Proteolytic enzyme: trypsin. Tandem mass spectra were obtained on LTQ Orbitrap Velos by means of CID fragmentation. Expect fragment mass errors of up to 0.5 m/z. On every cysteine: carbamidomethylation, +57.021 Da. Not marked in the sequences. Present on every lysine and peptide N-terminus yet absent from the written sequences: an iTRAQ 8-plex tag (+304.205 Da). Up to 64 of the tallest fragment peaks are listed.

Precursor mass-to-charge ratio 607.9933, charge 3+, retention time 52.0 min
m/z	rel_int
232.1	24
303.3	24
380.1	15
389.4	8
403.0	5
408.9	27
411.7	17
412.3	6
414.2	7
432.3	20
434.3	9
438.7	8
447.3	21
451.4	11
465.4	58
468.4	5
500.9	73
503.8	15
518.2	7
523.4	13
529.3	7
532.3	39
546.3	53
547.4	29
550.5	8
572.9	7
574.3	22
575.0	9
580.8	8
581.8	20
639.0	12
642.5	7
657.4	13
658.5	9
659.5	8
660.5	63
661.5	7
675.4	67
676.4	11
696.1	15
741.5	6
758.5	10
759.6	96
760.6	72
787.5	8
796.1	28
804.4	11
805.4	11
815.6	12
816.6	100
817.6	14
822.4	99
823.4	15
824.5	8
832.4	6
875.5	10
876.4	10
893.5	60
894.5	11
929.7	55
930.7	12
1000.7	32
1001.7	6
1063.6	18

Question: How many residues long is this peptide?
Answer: A total of 14 residues.

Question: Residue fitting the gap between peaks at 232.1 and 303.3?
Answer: The gap is 71.2, which matches alanine (A), residue mass 71.0.

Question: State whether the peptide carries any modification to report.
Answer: Yes, the peptide carries oxidation on M8.

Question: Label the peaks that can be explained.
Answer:
m/z 232.1: y(2)+ +GR
m/z 303.3: y(3)+ +A
m/z 432.3: y(4)+ +E
m/z 546.3: y(5)+ +N
m/z 675.4: y(6)+ +E
m/z 822.4: y(7)+ +M[Oxidation]
m/z 411.7: y(7)++
m/z 893.5: y(8)+ +A
m/z 447.3: y(8)++
m/z 503.8: y(9)++ +L
m/z 1063.6: y(10)+ +G
m/z 532.3: y(10)++
m/z 581.8: y(11)++ +V
m/z 434.3: b(1)+ +E
m/z 660.5: b(3)+ +LL
m/z 759.6: b(4)+ +V
m/z 816.6: b(5)+ +G
m/z 929.7: b(6)+ +L
m/z 465.4: b(6)++
m/z 1000.7: b(7)+ +A
m/z 500.9: b(7)++
m/z 574.3: b(8)++ +M[Oxidation]
m/z 696.1: b(10)++ +EN
m/z 796.1: b(12)++ +EA
m/z 414.2: y(4)-H2O+
m/z 657.4: y(6)-H2O+
m/z 804.4: y(7)-H2O+
m/z 875.5: y(8)-H2O+
m/z 876.4: y(8)-NH3+
m/z 523.4: y(10)-H2O++
m/z 572.9: y(11)-H2O++
m/z 642.5: b(3)-H2O+
m/z 741.5: b(4)-H2O+
m/z 815.6: b(13)-H2O++
m/z 661.5: b(3)+ M+1
m/z 676.4: y(6)+ M+1
m/z 817.6: b(5)+ M+1
m/z 823.4: y(7)+ M+1
m/z 894.5: y(8)+ M+1
m/z 930.7: b(6)+ M+1
m/z 1001.7: b(7)+ M+1

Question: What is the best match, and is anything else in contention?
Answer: ELLVGLAM[Oxidation]ENEAGR
Probability correct: 0.99
Not ruled out: -

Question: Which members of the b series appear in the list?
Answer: b1, b3, b4, b5, b6, b7, b8, b10 and b12.

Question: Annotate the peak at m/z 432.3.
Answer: The peak at m/z 432.3 comes from y(4)+, that is, the last 4 residues (EAGR), charge 1+.

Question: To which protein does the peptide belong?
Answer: Activator of HSP90 ATPase homolog 2 (Ahsa2, A0A8I6ACS3, Rattus norvegicus), residues 79 to 92.

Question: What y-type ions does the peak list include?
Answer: y2, y3, y4, y5, y6, y7, y8, y9, y10 and y11.